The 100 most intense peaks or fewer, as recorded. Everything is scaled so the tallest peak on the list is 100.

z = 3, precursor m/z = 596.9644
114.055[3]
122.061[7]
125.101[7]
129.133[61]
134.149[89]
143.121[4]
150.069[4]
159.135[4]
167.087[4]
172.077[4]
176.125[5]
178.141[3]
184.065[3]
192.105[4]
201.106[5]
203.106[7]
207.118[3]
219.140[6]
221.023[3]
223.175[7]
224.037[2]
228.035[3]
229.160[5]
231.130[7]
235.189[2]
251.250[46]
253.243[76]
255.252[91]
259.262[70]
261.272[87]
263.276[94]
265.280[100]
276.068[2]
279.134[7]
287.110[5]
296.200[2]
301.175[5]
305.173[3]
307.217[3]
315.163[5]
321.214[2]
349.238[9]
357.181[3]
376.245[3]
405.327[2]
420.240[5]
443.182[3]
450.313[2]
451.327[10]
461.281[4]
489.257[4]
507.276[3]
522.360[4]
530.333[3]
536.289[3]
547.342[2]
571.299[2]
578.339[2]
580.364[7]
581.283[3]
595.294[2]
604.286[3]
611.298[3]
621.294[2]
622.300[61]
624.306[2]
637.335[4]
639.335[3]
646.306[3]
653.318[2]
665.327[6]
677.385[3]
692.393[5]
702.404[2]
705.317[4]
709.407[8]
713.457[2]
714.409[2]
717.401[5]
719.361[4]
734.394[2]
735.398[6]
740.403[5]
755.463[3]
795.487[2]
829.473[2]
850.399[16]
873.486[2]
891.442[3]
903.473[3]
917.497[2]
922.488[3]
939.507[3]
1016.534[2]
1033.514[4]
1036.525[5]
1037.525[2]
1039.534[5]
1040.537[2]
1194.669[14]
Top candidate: [TMTpro]-DSDPMETEEK[TMTpro]
Confidence in the match: 90%
Modified residues: a TMTpro tag on the N-terminus and a TMTpro tag on K10
Chemical formula: C62[13C]14H123N13[15N]4O29S
Backbone bonds with an ion: 8 of 9
Precursor neutral mass: 1787.871 Da
Peaks accounted for: 451.327 (y1) | 580.364 (y2) | 709.407 (y3) | 939.507 (y5) | 420.240 (b1) | 507.276 (b2) | 622.300 (b3) | 719.361 (b4) | 850.399 (b5) | 692.393 (y3-NH3) | 922.488 (y5-NH3) | 489.257 (b2-H2O) | 604.286 (b3-H2O) | 129.133 (reporter ion) | 134.149 (reporter ion)

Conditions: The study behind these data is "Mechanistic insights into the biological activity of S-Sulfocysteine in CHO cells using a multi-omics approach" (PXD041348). Origin (species): Cricetulus griseus. Recorded for this sample: run type: fraction series; strain: CHO-K1 GS; material: cells; extract: tryptic peptides, high pH reversed-phase fraction; fraction: fraction 1. The protease used was trypsin. Instrument = timsTOF Pro.